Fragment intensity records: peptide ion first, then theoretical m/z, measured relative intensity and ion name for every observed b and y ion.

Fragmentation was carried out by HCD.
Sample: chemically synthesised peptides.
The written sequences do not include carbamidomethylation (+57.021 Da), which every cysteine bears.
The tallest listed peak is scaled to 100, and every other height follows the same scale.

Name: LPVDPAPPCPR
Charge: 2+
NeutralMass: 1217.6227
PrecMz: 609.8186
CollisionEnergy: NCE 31
Mz: [175.119,211.144,272.172,310.213,313.658,349.176,397.703,425.239,432.202,455.216,504.750,522.292,529.255,553.277,593.329,626.308,690.382,697.345,787.435,794.398,909.425,1008.493,1105.546]
ab: [5,36,5,6,16,3,6,23,1,3,1,2,3,21,5,31,1,9,1,100,26,11,3]
ion: ["y1","b2","y2","b3","y5(2+)","y6(2+)","y7(2+)","b4","y3","y8(2+)","y9(2+)","b5","y4","y10(2+)","b6","y5","b7","y6","b8","y7","y8","y9","y10"]

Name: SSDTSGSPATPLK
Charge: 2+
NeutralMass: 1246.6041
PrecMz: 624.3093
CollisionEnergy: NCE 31
Mz: [147.113,175.071,260.197,290.098,313.697,357.213,357.250,391.146,429.240,458.297,478.178,479.764,529.334,535.199,622.231,626.387,713.419,770.441,857.473,958.520,1073.547,1101.506]
ab: [38,27,11,21,3,1,100,25,1,14,6,2,5,4,4,57,26,73,86,33,29,1]
ion: ["y1","b2","y2","b3","y6(2+)","y7(2+)","y3","b4","y9(2+)","y4","b5","y10(2+)","y5","b6","b7","y6","y7","y8","y9","y10","y11","b12"]

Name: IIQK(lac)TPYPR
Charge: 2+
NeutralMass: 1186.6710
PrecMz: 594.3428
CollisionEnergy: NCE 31
Mz: [175.119,227.175,266.648,272.172,317.171,355.234,435.235,481.259,507.287,532.288,537.801,555.350,633.336,656.398,753.451,833.452,916.514,961.510,1013.567,1074.594]
ab: [36,27,3,24,3,20,5,14,1,64,9,3,45,1,2,48,2,100,1,9]
ion: ["y1","b2","y4(2+)","y2","y5(2+)","b3","y3","y7(2+)","b8(2+)","y4","y8(2+)","b4","y5","b5","b6","y6","b7","y7","b8","y8"]

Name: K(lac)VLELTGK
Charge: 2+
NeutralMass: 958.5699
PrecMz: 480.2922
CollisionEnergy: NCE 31
Mz: [147.113,204.134,300.192,305.182,330.700,380.234,407.239,413.276,418.266,542.318,547.309,655.403,660.393,756.450,759.461]
ab: [11,22,30,27,1,1,1,11,19,4,21,1,100,1,25]
ion: ["y1","y2","b2","y3","y6(2+)","y7(2+)","b7(2+)","b3","y4","b4","y5","b5","y6","b6","y7"]

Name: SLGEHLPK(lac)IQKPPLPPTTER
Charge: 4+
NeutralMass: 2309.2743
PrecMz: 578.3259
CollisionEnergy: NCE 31
Mz: [175.119,201.123,258.145,302.158,304.162,319.169,350.685,367.695,405.209,407.227,467.601,467.753,499.952,504.280,506.257,524.246,537.647,568.327,588.325,596.352,602.349,603.310,637.330,652.372,685.053,688.898,700.362,700.898,704.060,734.383,749.425,788.956,805.967,813.446,837.483,894.025,910.499,953.543,1007.552,1047.583,1135.647,1175.642,1303.737]
ab: [94,23,3,15,4,1,100,1,5,3,2,7,6,36,16,5,1,97,4,1,2,83,26,3,1,2,41,12,3,6,3,1,35,2,11,1,7,1,15,6,1,5,3]
ion: ["y1","b2","b3","y5(2+)","y2","b6(2+)","y6(2+)","b7(2+)","y3","y7(2+)","b12(3+)","b8(2+)","b13(3+)","y9(2+)","y4","b5","b14(3+)","y10(2+)","b10(2+)","y15(3+)","b16(3+)","y5","b6","b11(2+)","y17(3+)","y12(2+)","y6","b12(2+)","y18(3+)","b7","b13(2+)","y13(2+)","b14(2+)","y7","y14(2+)","y15(2+)","y8","b17(2+)","y9","b9","y10","b10","b11"]

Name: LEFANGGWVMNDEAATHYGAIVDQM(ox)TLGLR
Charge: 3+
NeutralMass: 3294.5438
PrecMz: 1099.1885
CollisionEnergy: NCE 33
Mz: [175.119,243.134,345.224,834.450,1161.546,1289.688]
ab: [67,100,22,20,41,43]
ion: ["y1","b2","y3","y7","y21(2+)","y12"]

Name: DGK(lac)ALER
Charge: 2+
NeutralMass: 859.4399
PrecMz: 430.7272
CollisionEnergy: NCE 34
Mz: [173.056,175.119,304.162,344.703,373.172,373.214,417.246,444.209,488.283,688.399,745.420]
ab: [5,32,18,4,26,1,29,1,100,11,3]
ion: ["b2","y1","y2","y5(2+)","b3","y6(2+)","y3","b4","y4","y5","y6"]

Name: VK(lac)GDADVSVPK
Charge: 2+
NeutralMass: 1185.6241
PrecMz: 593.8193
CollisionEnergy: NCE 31
Mz: [147.113,244.166,300.192,343.234,357.213,379.190,422.706,430.266,472.240,529.334,543.277,544.285,644.361,658.304,715.398,757.373,830.425,887.447,943.473,1087.563]
ab: [12,100,42,10,5,1,3,9,5,10,2,31,4,8,11,3,4,79,3,9]
ion: ["y1","y2","b2","y3","b3","b7(2+)","b8(2+)","y4","b4","y5","b5","y10(2+)","y6","b6","y7","b7","y8","y9","b9","y10"]

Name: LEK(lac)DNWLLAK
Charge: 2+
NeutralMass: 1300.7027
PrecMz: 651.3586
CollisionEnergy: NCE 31
Mz: [147.113,218.150,243.134,331.234,443.250,444.318,486.245,530.295,594.817,630.397,672.320,744.440,858.399,859.467,971.483,1059.583,1084.567,1155.604,1188.626]
ab: [61,91,69,54,25,23,13,14,7,16,3,26,9,81,12,100,2,2,40]
ion: ["y1","y2","b2","y3","b3","y4","b7(2+)","y8(2+)","y9(2+)","y5","b5","y6","b6","y7","b7","y8","b8","b9","y9"]

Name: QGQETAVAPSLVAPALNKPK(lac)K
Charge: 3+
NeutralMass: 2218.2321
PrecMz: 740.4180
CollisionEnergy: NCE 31
Mz: [147.113,186.087,314.146,435.774,443.188,444.282,484.300,519.819,544.236,615.273,625.895,669.411,686.420,714.342,717.938,753.456,785.379,799.504,802.990,838.509,870.541,953.554,967.594,969.464,1017.583,1038.631,1082.548,1137.699,1250.783,1337.815,1434.868,1505.905]
ab: [91,24,22,3,6,15,32,28,2,15,16,3,14,28,57,13,15,3,9,4,10,1,100,11,1,33,7,16,2,1,11,2]
ion: ["y1","b2","b3","y7(2+)","b4","y3","y8(2+)","y9(2+)","b5","b6","y11(2+)","y12(2+)","y5","b7","y13(2+)","y14(2+)","b8","y6","y15(2+)","y16(2+)","y7","y18(2+)","y8","b10","y19(2+)","y9","b11","y10","y11","y12","y13","y14"]